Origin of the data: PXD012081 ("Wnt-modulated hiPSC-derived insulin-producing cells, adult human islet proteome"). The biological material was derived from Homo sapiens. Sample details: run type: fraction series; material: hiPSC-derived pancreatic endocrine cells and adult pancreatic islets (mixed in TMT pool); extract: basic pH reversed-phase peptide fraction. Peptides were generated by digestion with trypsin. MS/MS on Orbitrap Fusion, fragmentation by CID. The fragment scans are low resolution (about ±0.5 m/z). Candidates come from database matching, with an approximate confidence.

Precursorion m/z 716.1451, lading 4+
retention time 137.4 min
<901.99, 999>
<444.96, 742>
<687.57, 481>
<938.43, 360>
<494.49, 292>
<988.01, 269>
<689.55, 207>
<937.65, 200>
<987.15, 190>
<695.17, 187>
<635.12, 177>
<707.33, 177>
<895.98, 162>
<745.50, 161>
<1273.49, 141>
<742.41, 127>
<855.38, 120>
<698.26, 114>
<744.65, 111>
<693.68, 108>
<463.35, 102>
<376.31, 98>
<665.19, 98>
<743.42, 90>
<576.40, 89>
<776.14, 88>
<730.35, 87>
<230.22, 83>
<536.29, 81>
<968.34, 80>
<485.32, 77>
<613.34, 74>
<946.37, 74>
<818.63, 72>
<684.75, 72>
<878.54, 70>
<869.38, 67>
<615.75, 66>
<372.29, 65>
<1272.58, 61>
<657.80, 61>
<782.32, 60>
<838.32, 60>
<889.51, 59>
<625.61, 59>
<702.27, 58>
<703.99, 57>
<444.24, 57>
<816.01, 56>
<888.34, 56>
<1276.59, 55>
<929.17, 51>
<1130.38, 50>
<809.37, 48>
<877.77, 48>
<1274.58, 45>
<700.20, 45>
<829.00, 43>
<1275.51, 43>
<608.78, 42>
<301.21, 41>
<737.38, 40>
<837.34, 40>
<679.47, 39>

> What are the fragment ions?
376.31,y1 +K[TMT6plex]
536.29,y2 +C[Carbamidomethyl]
635.12,y3 +V
782.32,y4 +F
869.38,y5 +S
809.37,y9(2+)
889.51,y10(2+) +C[Carbamidomethyl]
938.43,y11(2+) +P
888.34,b3 +[TMT6plex]-WK[TMT6plex]D
444.96,b3(2+)
494.49,b4(2+) +V
665.19,b10(3+)
776.14,b13(3+) +SFV
687.57,y7(2+) or b7(2+)
744.65,b8(2+) or y8(2+)
988.01,b10-H2O(2+) or y12(2+)

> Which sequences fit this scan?
[TMT6plex]-WK[TMT6plex]DVPC[Carbamidomethyl]EDK[TMT6plex]FSFVC[Carbamidomethyl]K[TMT6plex], firm

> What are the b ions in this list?
b3, b4, b10 and b13.